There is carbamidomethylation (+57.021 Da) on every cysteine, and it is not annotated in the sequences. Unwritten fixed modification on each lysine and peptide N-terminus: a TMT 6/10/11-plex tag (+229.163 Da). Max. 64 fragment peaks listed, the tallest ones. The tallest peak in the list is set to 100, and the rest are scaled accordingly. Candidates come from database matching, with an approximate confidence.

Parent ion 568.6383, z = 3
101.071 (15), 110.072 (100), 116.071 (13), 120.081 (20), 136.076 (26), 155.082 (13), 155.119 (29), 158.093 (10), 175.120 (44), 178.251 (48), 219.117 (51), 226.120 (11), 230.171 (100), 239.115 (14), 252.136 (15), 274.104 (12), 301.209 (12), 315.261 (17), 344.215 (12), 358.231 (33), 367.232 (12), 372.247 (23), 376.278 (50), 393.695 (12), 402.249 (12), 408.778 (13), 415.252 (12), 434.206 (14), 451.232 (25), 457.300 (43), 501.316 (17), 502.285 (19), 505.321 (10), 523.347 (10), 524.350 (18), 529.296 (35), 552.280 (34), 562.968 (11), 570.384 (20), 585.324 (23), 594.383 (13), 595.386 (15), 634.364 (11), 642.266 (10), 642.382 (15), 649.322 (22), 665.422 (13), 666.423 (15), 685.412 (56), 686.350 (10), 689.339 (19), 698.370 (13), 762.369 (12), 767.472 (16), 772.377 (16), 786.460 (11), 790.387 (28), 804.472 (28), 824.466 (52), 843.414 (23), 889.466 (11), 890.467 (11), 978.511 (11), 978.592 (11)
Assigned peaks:
y3: 451.23
y3^2: 226.12
y4: 552.28
y5: 689.34
y6: 790.39
b1: 358.23
b2: 457.30
b3: 570.38
b4: 685.41
b5: 786.46
y3-NH3: 434.21
y6-H2O: 772.38
prec-NH3^3: 562.97
immonium Q: 101.07
immonium H: 110.07
immonium F: 120.08
cleaved tag: 230.17
Candidates, best first:
1. QVIDTQTHTFRE: 99%
Monoisotopic mass: 1702.8841 Da
Source protein: Transcriptional regulator, XRE family (Dhaf_2097, B8FRZ5)
Residues: 350-361
Measured neutral mass: 1702.893 Da
Stretches of unproven order: F10-E12
Probable co-eluting peptide: NSAM(+15.99)HLGLEEK (3+), giving y1 376.28, b3 502.29, y2 505.32, y3 634.36, b4 649.32, y5 804.47

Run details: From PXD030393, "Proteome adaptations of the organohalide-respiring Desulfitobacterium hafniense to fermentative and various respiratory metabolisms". The sample was prepared from Desulfitobacterium hafniense DCB-2. Sample conditions: strain: DCB-2; material: cells; extract: OFF-Gel peptide fraction; fraction: 05. Proteins were cut into peptides with trypsin. The mass spectrometer used was Orbitrap Fusion Lumos, with HCD as the fragmentation method.